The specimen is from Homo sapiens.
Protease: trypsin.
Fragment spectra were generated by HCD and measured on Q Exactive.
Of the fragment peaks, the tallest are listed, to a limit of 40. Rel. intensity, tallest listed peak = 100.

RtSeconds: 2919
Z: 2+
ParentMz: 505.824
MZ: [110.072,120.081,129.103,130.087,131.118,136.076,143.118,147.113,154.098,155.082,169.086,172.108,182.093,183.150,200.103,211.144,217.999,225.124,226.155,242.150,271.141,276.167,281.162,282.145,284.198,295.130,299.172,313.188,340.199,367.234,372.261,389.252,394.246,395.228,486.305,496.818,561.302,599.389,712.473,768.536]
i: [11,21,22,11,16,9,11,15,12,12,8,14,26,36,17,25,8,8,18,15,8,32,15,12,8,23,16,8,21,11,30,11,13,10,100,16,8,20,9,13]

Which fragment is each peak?
147.11 -> y1 +K, 372.26 -> y3 +PK, 486.31 -> y4 +N, 200.10 -> b2 +AQ, 313.19 -> b3 +L, 129.10 -> y1-H2O, 130.09 -> y1-NH3, 182.09 -> b2-H2O, 172.11 -> a2, 496.82 -> parent-H2O++, 340.20 -> internal-NPK

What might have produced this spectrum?
AQLLVNPKK - probable

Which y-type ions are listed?
y1, y3 and y4.